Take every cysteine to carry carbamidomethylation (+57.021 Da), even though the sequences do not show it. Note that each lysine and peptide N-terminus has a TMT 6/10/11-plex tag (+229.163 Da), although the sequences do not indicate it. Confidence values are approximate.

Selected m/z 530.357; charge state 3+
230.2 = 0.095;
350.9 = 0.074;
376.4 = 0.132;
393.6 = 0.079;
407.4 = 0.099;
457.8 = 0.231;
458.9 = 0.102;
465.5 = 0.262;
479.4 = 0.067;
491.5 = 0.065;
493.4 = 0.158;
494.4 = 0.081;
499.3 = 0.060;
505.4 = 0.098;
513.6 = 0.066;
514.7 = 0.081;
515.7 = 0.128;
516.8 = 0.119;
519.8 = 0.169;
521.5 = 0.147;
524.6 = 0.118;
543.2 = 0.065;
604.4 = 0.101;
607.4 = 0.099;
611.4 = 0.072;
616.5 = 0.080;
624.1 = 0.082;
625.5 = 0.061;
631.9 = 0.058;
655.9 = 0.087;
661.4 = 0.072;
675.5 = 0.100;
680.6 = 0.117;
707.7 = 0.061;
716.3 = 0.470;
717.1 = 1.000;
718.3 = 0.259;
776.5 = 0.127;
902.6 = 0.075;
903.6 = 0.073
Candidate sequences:
  LKLTAVEK - 99%
Theoretical neutral mass: 1588.0532 Da
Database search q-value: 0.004
Measured neutral mass: 1588.049 Da
Peak annotations: [(350.9, "b(2)++"), (376.4, "y(1)+"), (407.4, "b(3)++"), (457.8, "b(4)++"), (493.4, "b(5)++"), (505.4, "y(2)+"), (524.6, "prec-H2O+++"), (543.2, "b(6)++"), (604.4, "y(3)+"), (607.4, "b(7)++"), (624.1, "y(7)++"), (675.5, "y(4)+"), (776.5, "y(5)+")]

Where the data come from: The analysed material came from Homo sapiens. Digestion was done with trypsin. The mass spectrometer used was Orbitrap Fusion, with CID as the fragmentation method. Fragments were measured at unit resolution, so match them within 0.5 m/z.